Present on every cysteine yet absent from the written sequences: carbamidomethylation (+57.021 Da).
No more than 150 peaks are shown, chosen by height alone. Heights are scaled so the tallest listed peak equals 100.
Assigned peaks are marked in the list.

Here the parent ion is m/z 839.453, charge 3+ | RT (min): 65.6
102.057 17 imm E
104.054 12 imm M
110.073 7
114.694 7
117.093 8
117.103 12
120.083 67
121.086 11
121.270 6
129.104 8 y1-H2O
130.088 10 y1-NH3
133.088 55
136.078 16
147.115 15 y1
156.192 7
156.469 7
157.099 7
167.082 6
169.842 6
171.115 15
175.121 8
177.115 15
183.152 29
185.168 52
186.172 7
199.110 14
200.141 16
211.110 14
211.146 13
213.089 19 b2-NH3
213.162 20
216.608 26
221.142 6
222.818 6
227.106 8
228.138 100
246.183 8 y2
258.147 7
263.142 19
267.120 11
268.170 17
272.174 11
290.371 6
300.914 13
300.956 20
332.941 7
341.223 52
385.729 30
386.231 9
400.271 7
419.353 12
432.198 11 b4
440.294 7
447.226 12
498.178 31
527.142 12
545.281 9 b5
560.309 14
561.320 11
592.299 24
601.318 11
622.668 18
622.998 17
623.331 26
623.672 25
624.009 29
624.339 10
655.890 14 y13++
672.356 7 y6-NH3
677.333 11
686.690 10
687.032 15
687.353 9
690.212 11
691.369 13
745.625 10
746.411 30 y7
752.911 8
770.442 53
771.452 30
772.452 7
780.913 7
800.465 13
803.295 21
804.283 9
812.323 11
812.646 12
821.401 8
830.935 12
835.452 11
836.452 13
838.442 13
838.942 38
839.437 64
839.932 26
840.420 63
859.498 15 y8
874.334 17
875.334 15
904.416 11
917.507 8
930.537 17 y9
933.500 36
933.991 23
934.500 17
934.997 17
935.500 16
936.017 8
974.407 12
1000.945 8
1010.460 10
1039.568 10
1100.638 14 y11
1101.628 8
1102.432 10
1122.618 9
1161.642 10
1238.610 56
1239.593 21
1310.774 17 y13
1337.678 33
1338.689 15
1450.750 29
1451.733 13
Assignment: QTMAIISDMSQPLGLAIGNSLEVK, probability 90%
PTMs: none
Formula: C108H186N28O36S2
Monoisotopic mass: 2515.3026 Da
Explained intensity: 10%
Cleavages seen: 9 of 23
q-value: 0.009

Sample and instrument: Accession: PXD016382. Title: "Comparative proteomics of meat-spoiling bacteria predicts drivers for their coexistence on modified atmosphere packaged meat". Experimental condition: material: bacterial cells; medium: meat simulation medium; time: exponential growth phase. Enzymatic digestion was performed using trypsin. Measured on Q Exactive HF-X (HCD).